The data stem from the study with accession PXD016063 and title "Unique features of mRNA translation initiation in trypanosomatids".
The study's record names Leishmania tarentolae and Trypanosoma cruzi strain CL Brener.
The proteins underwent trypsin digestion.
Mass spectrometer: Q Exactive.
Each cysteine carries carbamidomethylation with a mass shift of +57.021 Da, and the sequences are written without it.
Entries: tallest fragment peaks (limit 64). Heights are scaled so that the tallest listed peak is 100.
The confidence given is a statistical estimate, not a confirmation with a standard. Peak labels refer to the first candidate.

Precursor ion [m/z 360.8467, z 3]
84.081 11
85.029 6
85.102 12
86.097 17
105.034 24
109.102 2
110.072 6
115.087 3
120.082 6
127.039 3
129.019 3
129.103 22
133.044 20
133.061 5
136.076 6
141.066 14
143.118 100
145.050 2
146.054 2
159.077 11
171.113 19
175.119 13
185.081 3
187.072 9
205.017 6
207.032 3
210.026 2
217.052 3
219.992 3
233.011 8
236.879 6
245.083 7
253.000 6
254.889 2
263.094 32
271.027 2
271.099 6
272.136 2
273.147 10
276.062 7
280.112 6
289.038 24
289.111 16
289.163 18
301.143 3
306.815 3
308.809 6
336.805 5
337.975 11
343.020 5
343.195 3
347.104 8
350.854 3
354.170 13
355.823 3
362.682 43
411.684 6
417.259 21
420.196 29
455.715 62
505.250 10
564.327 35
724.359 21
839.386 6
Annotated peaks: a2 at 143.118 | y7^2+ at 455.715 | y5^2+ at 362.682 | y4 at 564.327 | y6^2+ at 420.196 | y3 at 417.259 | y5 at 724.359 | immonium C(cam) at 133.044 | b2 at 171.113 | y2 at 289.163 | y5-NH3^2+ at 354.170 | y1 at 175.119 | immonium K-NH3 at 84.081 | int AD-CO at 159.077 | y8^2+ at 505.250 | int AD at 187.072 | int ADC at 347.104 | immonium F at 120.082 | y6-NH3^2+ at 411.684 | y6 at 839.386 | y2-NH3 at 272.136
Best hit: AVADCFKNR (confidence 0.99)
Molecular formula: C45H73N15O14S
Precursor error: +0.1 ppm
Explained intensity: 59%
Stretches of unproven order: none